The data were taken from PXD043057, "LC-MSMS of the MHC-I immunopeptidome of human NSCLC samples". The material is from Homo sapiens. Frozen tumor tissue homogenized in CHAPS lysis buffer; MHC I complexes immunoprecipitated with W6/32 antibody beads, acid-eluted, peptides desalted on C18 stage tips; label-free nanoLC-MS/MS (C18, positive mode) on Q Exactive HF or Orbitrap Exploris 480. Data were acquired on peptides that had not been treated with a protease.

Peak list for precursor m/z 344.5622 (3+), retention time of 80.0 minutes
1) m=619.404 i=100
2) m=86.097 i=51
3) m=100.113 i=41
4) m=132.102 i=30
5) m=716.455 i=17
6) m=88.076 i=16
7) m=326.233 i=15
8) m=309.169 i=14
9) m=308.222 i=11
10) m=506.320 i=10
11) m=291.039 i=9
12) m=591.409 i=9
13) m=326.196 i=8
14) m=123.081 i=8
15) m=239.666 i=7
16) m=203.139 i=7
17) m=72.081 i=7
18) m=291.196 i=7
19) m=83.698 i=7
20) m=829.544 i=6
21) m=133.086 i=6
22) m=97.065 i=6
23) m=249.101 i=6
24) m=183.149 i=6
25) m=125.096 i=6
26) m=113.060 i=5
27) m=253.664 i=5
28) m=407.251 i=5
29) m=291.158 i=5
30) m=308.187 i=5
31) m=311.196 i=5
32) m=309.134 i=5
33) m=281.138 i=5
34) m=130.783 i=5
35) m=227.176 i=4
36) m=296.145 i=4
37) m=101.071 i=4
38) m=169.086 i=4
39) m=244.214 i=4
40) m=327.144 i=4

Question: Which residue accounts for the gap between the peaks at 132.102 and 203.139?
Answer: Delta = 71.037; match: alanine (A) (residue mass 71.037).

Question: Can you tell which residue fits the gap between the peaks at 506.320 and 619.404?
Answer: A gap of 113.084 fits leucine or isoleucine (L/I), residue mass 113.084.

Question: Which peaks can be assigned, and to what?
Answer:
mz,ion
72.081,imm(V)
86.097,imm(L/I)
132.102,y1
203.139,y2
253.664,b4(2+)
407.251,b3
506.320,b4
591.409,a5
619.404,b5
716.455,b6
829.544,b7

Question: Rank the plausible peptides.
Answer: {"RHLVLPIAL": "confident"}

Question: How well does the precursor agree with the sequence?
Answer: The error is -0.4 ppm relative to the theoretical m/z of 344.5623.

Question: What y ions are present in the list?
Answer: y1 and y2.

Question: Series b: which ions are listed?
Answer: b3, b4, b5, b6 and b7.